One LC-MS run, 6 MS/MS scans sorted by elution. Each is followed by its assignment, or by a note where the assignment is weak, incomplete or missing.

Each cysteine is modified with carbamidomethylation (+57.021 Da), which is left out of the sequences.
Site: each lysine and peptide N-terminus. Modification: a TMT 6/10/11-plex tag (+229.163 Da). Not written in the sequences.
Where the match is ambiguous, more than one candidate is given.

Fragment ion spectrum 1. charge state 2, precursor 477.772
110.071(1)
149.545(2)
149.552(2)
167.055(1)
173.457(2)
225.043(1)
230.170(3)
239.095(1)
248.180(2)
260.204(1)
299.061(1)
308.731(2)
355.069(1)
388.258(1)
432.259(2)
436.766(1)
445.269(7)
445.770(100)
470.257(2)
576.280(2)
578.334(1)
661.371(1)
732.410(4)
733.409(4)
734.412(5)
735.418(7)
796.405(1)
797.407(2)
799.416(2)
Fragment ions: -
Best match: no reliable match

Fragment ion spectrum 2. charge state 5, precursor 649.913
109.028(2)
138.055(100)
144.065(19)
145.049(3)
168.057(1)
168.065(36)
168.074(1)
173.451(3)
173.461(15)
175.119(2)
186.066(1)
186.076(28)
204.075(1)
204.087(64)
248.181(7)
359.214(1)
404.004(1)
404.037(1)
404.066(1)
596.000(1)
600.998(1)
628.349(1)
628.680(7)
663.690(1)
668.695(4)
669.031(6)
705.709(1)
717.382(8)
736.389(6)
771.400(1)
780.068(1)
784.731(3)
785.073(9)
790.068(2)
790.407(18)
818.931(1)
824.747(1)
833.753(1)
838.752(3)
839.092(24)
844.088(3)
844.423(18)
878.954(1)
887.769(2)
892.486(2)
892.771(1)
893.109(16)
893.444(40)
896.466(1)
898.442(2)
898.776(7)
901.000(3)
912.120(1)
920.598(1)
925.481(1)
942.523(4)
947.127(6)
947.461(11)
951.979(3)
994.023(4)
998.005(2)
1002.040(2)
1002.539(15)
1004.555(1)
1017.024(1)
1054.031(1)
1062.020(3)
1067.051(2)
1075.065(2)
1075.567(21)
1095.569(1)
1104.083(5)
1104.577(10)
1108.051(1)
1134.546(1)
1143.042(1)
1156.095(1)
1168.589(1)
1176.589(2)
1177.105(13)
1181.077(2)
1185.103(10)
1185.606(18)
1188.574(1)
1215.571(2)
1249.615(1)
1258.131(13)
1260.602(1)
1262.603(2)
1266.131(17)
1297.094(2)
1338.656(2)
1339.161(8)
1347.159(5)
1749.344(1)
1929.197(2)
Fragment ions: -
Best match: unknown

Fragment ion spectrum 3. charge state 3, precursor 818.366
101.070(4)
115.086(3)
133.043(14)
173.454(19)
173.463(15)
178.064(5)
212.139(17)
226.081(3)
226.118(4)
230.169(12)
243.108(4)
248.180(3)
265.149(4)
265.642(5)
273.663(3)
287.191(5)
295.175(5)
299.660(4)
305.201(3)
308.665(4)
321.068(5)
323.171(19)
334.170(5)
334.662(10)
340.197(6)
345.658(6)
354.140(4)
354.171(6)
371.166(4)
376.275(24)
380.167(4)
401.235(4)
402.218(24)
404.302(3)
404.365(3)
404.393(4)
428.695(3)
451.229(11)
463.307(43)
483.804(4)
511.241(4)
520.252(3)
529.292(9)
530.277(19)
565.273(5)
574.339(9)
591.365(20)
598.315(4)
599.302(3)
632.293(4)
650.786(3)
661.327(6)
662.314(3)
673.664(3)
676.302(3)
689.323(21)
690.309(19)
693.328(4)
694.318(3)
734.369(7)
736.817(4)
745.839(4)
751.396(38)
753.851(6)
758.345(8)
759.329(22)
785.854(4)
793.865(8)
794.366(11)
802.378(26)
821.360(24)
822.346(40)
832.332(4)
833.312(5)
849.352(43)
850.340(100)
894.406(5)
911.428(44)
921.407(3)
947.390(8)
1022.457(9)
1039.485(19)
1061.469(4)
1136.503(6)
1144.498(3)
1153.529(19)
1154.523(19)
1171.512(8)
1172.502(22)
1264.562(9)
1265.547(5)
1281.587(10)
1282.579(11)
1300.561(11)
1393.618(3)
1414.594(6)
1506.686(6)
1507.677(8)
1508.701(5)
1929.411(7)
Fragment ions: -
Best match: not identified

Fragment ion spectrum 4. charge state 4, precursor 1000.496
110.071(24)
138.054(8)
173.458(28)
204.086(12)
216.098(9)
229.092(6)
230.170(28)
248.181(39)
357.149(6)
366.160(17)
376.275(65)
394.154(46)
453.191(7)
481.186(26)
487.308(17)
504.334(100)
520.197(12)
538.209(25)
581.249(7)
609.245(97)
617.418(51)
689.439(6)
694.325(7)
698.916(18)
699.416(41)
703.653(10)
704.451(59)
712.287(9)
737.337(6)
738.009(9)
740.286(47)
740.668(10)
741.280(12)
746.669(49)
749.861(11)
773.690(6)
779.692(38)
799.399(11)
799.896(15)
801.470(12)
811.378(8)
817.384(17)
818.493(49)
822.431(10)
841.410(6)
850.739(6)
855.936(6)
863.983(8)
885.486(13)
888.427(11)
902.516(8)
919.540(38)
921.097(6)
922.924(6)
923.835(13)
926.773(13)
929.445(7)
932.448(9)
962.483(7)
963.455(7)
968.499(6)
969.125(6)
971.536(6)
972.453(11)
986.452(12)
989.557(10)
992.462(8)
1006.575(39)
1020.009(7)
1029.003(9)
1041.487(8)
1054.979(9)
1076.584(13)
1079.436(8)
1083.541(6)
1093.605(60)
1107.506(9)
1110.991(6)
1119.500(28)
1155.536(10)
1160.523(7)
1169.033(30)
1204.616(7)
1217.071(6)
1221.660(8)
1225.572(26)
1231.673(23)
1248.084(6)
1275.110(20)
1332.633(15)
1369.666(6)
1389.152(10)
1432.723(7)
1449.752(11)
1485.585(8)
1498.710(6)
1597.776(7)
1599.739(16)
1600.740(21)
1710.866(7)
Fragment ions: -
Best match: none found

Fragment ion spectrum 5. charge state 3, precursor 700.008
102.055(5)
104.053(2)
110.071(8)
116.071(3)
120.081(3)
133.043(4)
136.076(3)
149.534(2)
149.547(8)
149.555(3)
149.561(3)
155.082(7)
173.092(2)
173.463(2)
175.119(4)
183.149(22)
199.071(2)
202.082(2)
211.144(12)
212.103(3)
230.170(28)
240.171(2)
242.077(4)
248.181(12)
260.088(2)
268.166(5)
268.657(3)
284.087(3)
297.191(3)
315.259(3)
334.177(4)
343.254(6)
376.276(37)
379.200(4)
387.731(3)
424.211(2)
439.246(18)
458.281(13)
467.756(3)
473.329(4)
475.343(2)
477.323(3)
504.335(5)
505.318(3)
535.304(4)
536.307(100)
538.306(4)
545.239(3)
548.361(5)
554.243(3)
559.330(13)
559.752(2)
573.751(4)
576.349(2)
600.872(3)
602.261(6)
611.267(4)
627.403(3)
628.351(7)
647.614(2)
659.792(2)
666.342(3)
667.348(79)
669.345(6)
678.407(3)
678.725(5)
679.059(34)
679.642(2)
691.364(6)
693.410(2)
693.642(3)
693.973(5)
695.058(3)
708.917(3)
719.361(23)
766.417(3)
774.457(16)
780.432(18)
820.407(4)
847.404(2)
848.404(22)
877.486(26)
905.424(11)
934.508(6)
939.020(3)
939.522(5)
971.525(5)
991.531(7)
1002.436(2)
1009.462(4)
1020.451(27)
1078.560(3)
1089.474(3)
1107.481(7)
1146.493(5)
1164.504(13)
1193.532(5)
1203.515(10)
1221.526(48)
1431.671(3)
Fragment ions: -
Best match: unknown

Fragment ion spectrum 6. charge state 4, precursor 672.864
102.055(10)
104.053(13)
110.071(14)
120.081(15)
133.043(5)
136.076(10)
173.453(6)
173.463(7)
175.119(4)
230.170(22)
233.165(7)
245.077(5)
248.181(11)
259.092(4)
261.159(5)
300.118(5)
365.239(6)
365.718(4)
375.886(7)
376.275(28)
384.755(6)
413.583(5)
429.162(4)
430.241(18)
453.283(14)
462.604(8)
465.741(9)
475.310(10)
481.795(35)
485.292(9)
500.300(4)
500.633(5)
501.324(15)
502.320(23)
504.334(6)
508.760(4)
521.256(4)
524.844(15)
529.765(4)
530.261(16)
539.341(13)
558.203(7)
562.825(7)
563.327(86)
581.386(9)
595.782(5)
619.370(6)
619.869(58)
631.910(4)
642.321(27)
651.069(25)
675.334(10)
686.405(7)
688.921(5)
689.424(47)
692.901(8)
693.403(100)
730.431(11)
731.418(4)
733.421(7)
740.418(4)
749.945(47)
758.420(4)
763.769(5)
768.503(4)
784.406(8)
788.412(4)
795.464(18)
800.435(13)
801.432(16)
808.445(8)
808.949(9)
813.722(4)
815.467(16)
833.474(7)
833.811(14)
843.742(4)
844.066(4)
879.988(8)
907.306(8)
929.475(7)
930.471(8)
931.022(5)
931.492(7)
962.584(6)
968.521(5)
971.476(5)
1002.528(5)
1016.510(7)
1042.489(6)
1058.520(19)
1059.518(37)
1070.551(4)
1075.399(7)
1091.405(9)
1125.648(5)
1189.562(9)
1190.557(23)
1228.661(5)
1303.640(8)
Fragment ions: -
Best match: no peptide assigned

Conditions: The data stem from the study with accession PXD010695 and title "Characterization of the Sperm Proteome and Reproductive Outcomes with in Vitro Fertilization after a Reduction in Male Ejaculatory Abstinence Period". Organism(s): Homo sapiens. Recorded for this sample: material: sperm from semen; clinical group: normal. The enzyme used for digestion was trypsin. Precursors were fragmented using HCD; instrument: Orbitrap Fusion.